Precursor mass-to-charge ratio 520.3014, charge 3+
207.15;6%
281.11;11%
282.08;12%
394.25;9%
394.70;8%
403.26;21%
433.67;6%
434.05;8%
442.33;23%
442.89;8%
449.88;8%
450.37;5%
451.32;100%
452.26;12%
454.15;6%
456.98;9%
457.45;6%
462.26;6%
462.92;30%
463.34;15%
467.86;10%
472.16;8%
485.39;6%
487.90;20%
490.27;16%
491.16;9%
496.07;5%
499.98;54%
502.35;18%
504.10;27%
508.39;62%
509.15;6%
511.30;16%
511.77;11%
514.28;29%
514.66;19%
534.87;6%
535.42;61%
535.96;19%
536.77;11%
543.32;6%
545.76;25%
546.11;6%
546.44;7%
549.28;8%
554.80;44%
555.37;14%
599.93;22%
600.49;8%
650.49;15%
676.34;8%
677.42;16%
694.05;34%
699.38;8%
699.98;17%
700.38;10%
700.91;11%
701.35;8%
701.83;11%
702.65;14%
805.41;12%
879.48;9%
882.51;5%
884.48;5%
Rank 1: TASTEADK[+304.2071]K[+304.2071]
Certainty: very strong, 99%
Modifications: a TMTpro tag on K8 and a TMTpro tag on K9
Molecular formula: C54[13C]14H117N13[15N]4O23
Monoisotopic mass: 1557.8859 Da
Mass error: -2.3 ppm
Intensity explained: 41%
Protein's organism: Homo sapiens
Matched peaks:
b(6)^2 281.11
y(2)^2 442.33
y(1) 451.32
y(1) 13C 452.26
b(5)-H2O 472.16
b(5) 490.27
y(3)^2 499.98
parent-H2O^3 514.66
y(4)^2 535.42
b(6)-H2O 543.32
b(8)^2 554.80
y(5)^2 599.93
y(6)^2 650.49
b(7) 676.34
y(7)^2 694.05

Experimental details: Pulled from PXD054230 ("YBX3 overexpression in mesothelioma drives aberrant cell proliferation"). The sample derives from Homo sapiens. Sample details: material: cultured cells; mixed conditions: mesothelioma patient-derived cell lines 7T, 8T, 13T and healthy primary control cells. Cleaved with trypsin. Spectra were acquired by CID fragmentation; the instrument was Orbitrap Fusion Lumos. Fragment m/z values are accurate only to about 0.5.